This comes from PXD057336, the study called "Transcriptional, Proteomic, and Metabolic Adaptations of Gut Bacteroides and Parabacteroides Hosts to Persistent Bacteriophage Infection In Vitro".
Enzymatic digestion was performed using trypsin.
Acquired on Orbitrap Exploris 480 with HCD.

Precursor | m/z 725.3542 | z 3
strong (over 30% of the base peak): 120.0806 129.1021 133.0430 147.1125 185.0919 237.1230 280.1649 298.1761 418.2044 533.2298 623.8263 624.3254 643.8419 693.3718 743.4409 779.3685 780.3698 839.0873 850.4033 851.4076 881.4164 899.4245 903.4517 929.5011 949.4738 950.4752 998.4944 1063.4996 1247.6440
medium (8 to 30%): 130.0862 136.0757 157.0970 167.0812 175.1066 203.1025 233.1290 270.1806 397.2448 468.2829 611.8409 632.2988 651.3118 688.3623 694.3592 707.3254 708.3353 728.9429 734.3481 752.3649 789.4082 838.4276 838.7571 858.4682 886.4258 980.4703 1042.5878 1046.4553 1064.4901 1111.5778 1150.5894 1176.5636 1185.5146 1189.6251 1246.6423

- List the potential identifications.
  EGIHDVTFVLC(+57.02)NTDNQALK
Confidence: 99%
Competing matches: none

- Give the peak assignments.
  998.4944 [b9], 120.0806 [immonium F], 899.4245 [b8], 903.4517 [y8], 129.1021 [y1-18], 147.1125 [y1], 881.4164 [b8-18], 133.0430 [immonium C(cam)], 130.0862 [y1-17], 789.4082 [y7], 752.3649 [b7], 1046.4553 [y9-17], 1176.5636 [y10], 1111.5778 [b10], 688.3623 [y6], 734.3481 [b7-18], 886.4258 [y8-17], 651.3118 [b6]
Further peaks fit a co-eluting peptide: TTPSIVAFVDGGER, charge 2, m/z 724.87; its peaks: 203.1025 [b2], 418.2044 [y4], 533.2298 [y5], 632.2988 [y6], 779.3685 [y7], 850.4033 [y8], 949.4738 [y9], 1246.6423 [y12]